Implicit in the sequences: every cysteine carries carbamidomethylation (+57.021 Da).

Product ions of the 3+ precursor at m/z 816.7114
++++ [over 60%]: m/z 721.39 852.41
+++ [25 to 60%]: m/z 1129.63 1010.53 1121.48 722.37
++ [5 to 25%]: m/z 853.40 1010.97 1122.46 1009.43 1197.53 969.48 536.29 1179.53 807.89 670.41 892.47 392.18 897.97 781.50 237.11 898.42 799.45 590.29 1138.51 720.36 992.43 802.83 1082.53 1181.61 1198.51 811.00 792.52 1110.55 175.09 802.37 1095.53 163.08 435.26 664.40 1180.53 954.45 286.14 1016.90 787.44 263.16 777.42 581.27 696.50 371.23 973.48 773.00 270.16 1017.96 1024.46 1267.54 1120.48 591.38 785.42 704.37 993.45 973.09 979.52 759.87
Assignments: {"175.09": "y1", "435.26": "y3", "536.29": "y4", "664.40": "y5", "721.39": "y6", "852.41": "y7", "1009.43": "y8", "1138.51": "y9", "286.14": "b3", "1110.55": "b11", "1197.53": "b12", "720.36": "b14^2", "992.43": "y8-NH3", "1120.48": "y9-H2O", "1179.53": "b12-H2O", "371.23": "a4", "704.37": "y6-NH3 or y12-H2O^2", "1121.48": "y9-NH3 or y20-H2O^2", "811.00": "p-H2O^3", "722.37": "y6 M+1", "853.40": "y7 M+1", "993.45": "y8-NH3 M+1", "1180.53": "b12-H2O M+1", "1198.51": "b12 M+1"}
First choice: MGPLGLDHMASSIER[Deamidated]MGQTMER
Conf.: 0.90
Monoisotopic mass: 2447.1066 Da | Error: +2.4 ppm | Share of listed intensity explained: 47% | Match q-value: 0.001 | Taxon: Homo sapiens | Observed mass: 2447.112 Da | Residues the ladder does not order: M1-P3, L4-S11, M20-E21

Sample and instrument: The sample material stems from Homo sapiens. For digestion, trypsin was used. Spectra from Orbitrap Fusion Lumos, fragmentation method HCD. Low-resolution MS/MS; allow 0.5 m/z on fragment masses.